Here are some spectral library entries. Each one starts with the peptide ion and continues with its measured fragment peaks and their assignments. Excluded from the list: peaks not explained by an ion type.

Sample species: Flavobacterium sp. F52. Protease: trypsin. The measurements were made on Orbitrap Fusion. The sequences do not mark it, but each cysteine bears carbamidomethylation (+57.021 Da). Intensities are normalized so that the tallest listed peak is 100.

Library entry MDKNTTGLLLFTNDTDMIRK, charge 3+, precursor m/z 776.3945
mz 487.751 intensity 52 b9^2
mz 489.208 intensity 36 b4
mz 547.274 intensity 52 y9^2
mz 547.337 intensity 25 y4
mz 612.292 intensity 22 y10-NH3^2
mz 617.828 intensity 27 b11^2
mz 620.808 intensity 35 y10^2
mz 662.366 intensity 31 y5
mz 668.344 intensity 30 b12^2
mz 677.342 intensity 25 y11^2
mz 677.842 intensity 29 y11^2 iso1
mz 694.370 intensity 68 y18^3
mz 763.408 intensity 19 y6
mz 770.388 intensity 31 precursor-H2O^3
mz 770.722 intensity 100 precursor-NH3^3
mz 818.938 intensity 21 y14^2
mz 819.438 intensity 29 y14^2 iso1
mz 861.411 intensity 65 b8
mz 869.469 intensity 41 y15^2
mz 878.435 intensity 19 y7
mz 911.457 intensity 16 y16-NH3^2
mz 974.493 intensity 55 b9
mz 977.010 intensity 49 y17^2
mz 992.479 intensity 31 y8
mz 1093.533 intensity 30 y9
Match probability: 99%